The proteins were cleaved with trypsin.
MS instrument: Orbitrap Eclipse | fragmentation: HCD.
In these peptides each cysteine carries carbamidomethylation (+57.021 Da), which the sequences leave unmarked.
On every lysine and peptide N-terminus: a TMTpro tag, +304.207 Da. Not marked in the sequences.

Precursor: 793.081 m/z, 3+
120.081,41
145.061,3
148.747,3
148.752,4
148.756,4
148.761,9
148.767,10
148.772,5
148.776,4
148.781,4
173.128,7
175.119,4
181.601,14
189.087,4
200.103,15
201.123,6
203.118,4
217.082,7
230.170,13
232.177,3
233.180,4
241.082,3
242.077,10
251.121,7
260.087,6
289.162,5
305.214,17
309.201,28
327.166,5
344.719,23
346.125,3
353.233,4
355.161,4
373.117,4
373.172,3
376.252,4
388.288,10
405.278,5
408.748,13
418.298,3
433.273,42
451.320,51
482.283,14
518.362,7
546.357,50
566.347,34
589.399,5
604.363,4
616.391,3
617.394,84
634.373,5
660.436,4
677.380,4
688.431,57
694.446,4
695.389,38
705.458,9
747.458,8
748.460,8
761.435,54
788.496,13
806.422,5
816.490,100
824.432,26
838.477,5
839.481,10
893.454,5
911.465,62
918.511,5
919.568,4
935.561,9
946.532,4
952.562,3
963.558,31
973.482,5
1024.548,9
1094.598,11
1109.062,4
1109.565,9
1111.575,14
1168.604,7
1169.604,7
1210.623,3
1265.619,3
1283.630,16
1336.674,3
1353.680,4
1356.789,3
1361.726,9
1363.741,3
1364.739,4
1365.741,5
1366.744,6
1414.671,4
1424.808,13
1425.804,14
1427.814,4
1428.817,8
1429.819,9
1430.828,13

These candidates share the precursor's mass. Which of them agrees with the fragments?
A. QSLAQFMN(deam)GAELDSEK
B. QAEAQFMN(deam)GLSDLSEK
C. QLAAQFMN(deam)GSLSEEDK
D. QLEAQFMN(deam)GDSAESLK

Option C.

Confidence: very high, 99%
Interpreted peaks: 120.081 [immonium F], 145.061 [int GS], 173.128 [int SL-CO], 189.087 [int SE-CO], 200.103 [int AQ], 201.123 [int SL], 217.082 [int SE], 242.077 [int N(deam)GS-H2O], 260.087 [int N(deam)GS], 305.214 [tag ion], 346.125 [int SEE], 373.172 [int N(deam)GSL], 405.278 [a1], 433.273 [b1], 451.320 [y1], 518.362 [a2], 546.357 [b2], 566.347 [y2], 589.399 [a3], 617.394 [b3], 660.436 [a4], 677.380 [y3-H2O], 688.431 [b4], 695.389 [y3], 788.496 [a5], 806.422 [y4-H2O], 816.490 [b5], 824.432 [y4], 893.454 [y5-H2O], 911.465 [y5], 935.561 [a6], 946.532 [b6-NH3], 963.558 [b6], 1024.548 [y6], 1094.598 [b7], 1111.575 [y7], 1168.604 [y8], 1169.604 [y8+i], 1265.619 [y9-H2O], 1283.630 [y9], 1353.680 [b10], 1414.671 [y10]